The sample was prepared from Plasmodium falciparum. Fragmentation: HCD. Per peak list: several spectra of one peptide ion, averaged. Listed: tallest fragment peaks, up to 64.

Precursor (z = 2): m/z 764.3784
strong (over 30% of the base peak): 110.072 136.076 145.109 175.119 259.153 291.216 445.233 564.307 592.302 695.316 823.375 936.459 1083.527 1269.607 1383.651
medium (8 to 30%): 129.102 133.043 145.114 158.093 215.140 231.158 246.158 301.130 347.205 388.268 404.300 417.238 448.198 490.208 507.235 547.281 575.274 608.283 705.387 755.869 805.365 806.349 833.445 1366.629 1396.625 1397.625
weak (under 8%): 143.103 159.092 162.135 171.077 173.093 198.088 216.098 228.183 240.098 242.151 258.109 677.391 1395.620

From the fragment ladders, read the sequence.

The precursor m/z of 764.3784 at charge 2+ translates to a neutral mass of 1526.742 Da.

y ions read from the C-terminal end; the starting point is water plus a proton (19.018):
y1 175.119: +156.101 = R
y3 347.205: +172.086 = a gap that could be A + T
y? 507.235: +160.030 = a gap that could be C + G
y? 608.283: +101.048 = T
y? 695.316: +87.033 = S
y? 823.375: +128.059 = Q
y? 936.459: +113.084 = L/I
y? 1083.527: +147.068 = F
y? 1269.607: +186.080 = W
Spacing between the final y ion and MH+: 258.14 = N with the terminal +144.10

From the N-terminus, the b series, with one proton (1.007) as its origin:
b1 259.153: +258.146 = N with the terminal +144.10
b2 445.233: +186.080 = W
b3 592.302: +147.069 = F
b4 705.387: +113.085 = L/I
b5 833.445: +128.058 = Q

Sequence with mass gaps: [iTRAQ4plex]-NWFLQST<160.030><172.086>R. Leu and Ile weigh the same, so both are written L.

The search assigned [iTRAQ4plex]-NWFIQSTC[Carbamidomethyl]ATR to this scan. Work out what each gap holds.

The gap of 160.030 is C[Carbamidomethyl], calculated 160.031.
The gap of 172.086 is AT, calculated 172.085.
The peptide's calculated mass is 1526.742 Da.

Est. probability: 99%
Annotated peaks:
| m/z | ion |
|---|---|
| 175.119 | y1 +R |
| 347.205 | y3 +AT |
| 507.235 | y4 +C[Carbamidomethyl] |
| 608.283 | y5 +T |
| 695.316 | y6 +S |
| 823.375 | y7 +Q |
| 936.459 | y8 +I |
| 1083.527 | y9 +F |
| 1269.607 | y10 +W |
| 259.153 | b1 +[iTRAQ4plex]-N |
| 445.233 | b2 +W |
| 592.302 | b3 +F |
| 705.387 | b4 +I |
| 833.445 | b5 +Q |
| 158.093 | y1-NH3 |
| 490.208 | y4-NH3 |
| 805.365 | y7-H2O |
| 806.349 | y7-NH3 |
| 575.274 | b3-NH3 |
| 231.158 | a1 |
| 417.238 | a2 |
| 564.307 | a3 |
| 677.391 | a4 |
| 755.869 | prec-NH3(2+) |
| 173.093 | int. AT |
| 198.088 | int. QS-H2O |
| 216.098 | int. QS |
| 242.151 | int. IQ |
| 133.043 | imm(C(cam)) |
| 159.092 | imm(W) |
| 145.109 | whole tag |